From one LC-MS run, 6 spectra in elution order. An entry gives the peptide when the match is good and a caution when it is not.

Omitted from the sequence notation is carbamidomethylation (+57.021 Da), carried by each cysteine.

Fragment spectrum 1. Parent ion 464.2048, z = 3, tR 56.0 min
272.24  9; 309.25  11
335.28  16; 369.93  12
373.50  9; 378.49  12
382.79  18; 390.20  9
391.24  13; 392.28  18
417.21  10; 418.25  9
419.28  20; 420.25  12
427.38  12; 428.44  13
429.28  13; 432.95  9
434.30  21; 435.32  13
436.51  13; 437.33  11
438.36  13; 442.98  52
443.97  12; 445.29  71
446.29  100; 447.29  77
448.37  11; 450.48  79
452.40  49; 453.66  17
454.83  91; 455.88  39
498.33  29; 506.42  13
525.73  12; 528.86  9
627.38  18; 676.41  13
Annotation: y3 +STK = 335.28, y4 +Y = 498.33, y5 +E = 627.38, b4 = 419.28, b7²⁺ +SEE = 382.79, b9²⁺ +EY = 528.86, a4 = 391.24
Assignment: SLM[Oxidation]ASEEEYSTK (90%)
Neutral mass: 1389.593 Da

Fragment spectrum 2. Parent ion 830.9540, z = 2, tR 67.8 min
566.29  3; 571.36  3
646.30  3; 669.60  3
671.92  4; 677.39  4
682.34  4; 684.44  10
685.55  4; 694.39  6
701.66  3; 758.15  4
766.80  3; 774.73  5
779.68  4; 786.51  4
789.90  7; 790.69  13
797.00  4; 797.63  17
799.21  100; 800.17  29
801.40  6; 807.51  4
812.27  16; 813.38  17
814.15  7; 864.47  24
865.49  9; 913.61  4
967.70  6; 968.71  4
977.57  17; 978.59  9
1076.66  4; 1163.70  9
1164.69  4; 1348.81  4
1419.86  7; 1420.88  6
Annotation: y5 = 566.29, y6 +Q = 694.39, y7 +L = 807.51, y8 +G = 864.47, y9 +I = 977.57, y10 +V = 1076.66, y11 +S = 1163.70, y13 +GQ = 1348.81, y14 +A = 1419.86, y15²⁺ +K = 774.73, b7 = 684.44, b8 +I = 797.63, b10 +GL = 967.70, y6-NH3 = 677.39, b8-H2O = 779.68, b7 isotope = 685.55, y8 isotope = 865.49, b10 isotope = 968.71, y9 isotope = 978.59, y11 isotope = 1164.69, y14 isotope = 1420.88
Assignment: LKAGQSVIGLQM[Oxidation]GTNK (99%)
Neutral mass: 1659.893 Da

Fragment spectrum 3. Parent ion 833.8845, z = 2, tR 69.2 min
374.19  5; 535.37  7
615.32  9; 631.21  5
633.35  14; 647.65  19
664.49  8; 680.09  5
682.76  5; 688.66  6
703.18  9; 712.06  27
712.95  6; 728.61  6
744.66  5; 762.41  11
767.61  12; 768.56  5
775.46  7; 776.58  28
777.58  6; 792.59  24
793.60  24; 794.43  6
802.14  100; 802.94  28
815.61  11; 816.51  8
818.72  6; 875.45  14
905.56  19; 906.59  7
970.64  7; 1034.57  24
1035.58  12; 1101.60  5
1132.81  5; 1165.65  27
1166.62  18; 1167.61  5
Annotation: y4 = 535.37, y5 +E = 664.49, y6 +Q = 792.59, y7 +L = 905.56, y8 +E = 1034.57, y9 +M = 1165.65, y10²⁺ +K = 647.65, y11²⁺ +E = 712.06, y12²⁺ +E = 776.58, b3 +DEE = 374.19, b5 +KM = 633.35, b6 +E = 762.41, b7 +L = 875.45, y6-NH3 = 775.46, y11-H2O²⁺ = 703.18, y12-H2O²⁺ = 767.61, b5-H2O = 615.32, y7 isotope = 906.59, y8 isotope = 1035.58, y9 isotope = 1166.62
Assignment: DEEKMELQEM[Oxidation]QLK (50%); alternatively DEEKMEIQEM[Oxidation]QLK (50%)
These differ only by I and L, which have the same mass.
Neutral mass: 1665.754 Da

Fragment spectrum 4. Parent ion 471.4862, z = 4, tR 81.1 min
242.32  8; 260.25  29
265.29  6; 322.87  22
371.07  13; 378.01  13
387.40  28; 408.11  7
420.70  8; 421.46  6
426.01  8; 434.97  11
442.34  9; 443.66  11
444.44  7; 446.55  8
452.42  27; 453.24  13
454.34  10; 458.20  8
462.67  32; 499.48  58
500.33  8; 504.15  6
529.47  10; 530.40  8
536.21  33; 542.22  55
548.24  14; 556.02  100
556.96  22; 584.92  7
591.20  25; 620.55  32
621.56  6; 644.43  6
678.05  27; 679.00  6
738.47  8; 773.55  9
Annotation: y2 +LK = 260.25, y6²⁺ = 378.01, y8²⁺ +DK = 499.48, y9²⁺ +L = 556.02, y9³⁺ = 371.07, y10²⁺ +E = 620.55, y11²⁺ +D = 678.05, y11³⁺ = 452.42, y14³⁺ +GTE = 548.24, b5 = 529.47, b5²⁺ = 265.29, b6 +D = 644.43, b6²⁺ = 322.87, b7 +E = 773.55, b7²⁺ = 387.40, b14³⁺ = 542.22, b8-H2O²⁺ = 434.97
Assignment: LKGTEDELDKYSEDLK (99%)
Neutral mass: 1881.916 Da

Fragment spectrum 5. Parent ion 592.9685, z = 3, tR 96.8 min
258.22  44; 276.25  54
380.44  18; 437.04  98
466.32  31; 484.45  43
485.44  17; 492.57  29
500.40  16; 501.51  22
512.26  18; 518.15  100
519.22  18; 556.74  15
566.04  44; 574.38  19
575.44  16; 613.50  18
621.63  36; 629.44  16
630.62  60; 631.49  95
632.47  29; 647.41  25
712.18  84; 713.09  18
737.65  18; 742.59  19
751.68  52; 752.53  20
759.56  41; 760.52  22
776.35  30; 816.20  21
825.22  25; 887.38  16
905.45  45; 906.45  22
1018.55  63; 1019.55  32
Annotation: y4 = 518.15, y5 +E = 647.41, y10²⁺ = 631.49, b5 = 629.44, b9²⁺ = 566.04, b10²⁺ +E = 630.62, b13²⁺ +KQD = 816.20, b6-H2O or y6-H2O = 742.59, y4 isotope = 519.22
Assignment: RMIDLMEQLEKQDK (90%)
Neutral mass: 1775.884 Da

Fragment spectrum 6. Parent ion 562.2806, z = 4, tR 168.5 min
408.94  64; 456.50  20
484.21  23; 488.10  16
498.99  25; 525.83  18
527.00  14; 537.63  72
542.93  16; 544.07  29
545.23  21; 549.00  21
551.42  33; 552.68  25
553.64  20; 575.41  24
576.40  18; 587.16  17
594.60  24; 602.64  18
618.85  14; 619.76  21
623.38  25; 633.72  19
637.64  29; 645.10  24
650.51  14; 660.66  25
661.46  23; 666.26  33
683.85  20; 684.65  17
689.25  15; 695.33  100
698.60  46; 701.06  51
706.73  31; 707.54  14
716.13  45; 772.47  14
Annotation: y10²⁺ = 666.26, y11²⁺ +V = 716.13, y12²⁺ +I = 772.47, b5 = 575.41
Assignment: NSFILQIVPCQYM[Oxidation]LQTM[Oxidation]K (45%)
Neutral mass: 2245.093 Da

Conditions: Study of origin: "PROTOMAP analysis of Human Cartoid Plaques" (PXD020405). The sample under study is from Homo sapiens. Experimental condition: material: carotid atherosclerotic plaque tissue; clinical group: carotid atherosclerosis; method: SDS-PAGE in-gel tryptic digest, label-free LC-MS/MS; fraction: gel band 14. Proteins were cut into peptides with trypsin. Ion dissociation was performed by CID. Fragment m/z values are accurate only to about 0.5.